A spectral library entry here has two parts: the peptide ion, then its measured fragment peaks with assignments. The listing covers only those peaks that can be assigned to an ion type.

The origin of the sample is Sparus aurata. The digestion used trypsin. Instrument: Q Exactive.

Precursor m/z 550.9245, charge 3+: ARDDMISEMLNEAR
158.092 : 8.8 y1-NH3
173.128 : 13.5 internal IS-CO
175.118 : 33.7 y1
189.086 : 12.2 internal SE-CO
199.071 : 9.7 internal SE-H2O
201.123 : 13.6 internal IS
216.097 : 7.4 internal NE-CO
217.081 : 21.4 internal SE
228.133 : 5.7 internal LN
229.128 : 5.7 y2-NH3
244.092 : 6.5 internal NE
246.155 : 45.0 y2
375.197 : 14.9 y3
458.198 : 68.3 b4
472.213 : 14.3 y4-NH3
489.240 : 90.4 y4
585.295 : 5.9 y5-NH3
589.238 : 100.0 b5
602.323 : 76.7 y5
674.326 : 18.9 a6
702.321 : 33.9 b6
733.357 : 54.1 y6
771.342 : 23.9 b7-H2O
789.355 : 13.7 b7
844.393 : 6.1 y7-H2O
862.406 : 23.4 y7
890.400 : 18.3 a8
918.395 : 63.4 b8
931.424 : 5.4 y8-H2O
949.437 : 44.1 y8
1021.439 : 8.1 a9
1049.435 : 18.4 b9
Confidence: 99%

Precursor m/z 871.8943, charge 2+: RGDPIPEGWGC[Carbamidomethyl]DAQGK
129.102 : 22.3 y1-H2O
130.086 : 21.0 y1-NH3
147.112 : 26.8 y1
183.147 : 7.0 internal PI-CO
186.122 : 6.3 y2-H2O
204.133 : 26.3 y2
211.142 : 6.4 internal PI
214.128 : 5.3 b2
312.127 : 6.1 b3-NH3
314.179 : 7.7 y3-H2O
315.164 : 15.6 y3-NH3
329.154 : 100.0 b3
332.189 : 9.2 y3
386.199 : 4.9 y4-NH3
403.227 : 21.2 y4
511.296 : 26.3 a5
518.252 : 6.3 y5
539.290 : 67.1 b5
735.304 : 12.9 y7
765.384 : 13.5 b7
822.399 : 6.5 b8
862.887 : 7.0 parent-H2O++
863.384 : 8.8 parent-NH3++
863.884 : 10.6 parent-NH3++ isotope
978.403 : 11.9 y9
980.482 : 6.4 a9
1008.482 : 11.3 b9
1187.472 : 6.6 y11-NH3
1204.497 : 24.9 y11
1205.500 : 25.4 y11 isotope
1340.561 : 23.9 b12
1411.598 : 15.2 b13
1414.628 : 23.0 y13
1539.648 : 10.9 b14
Confidence: 90%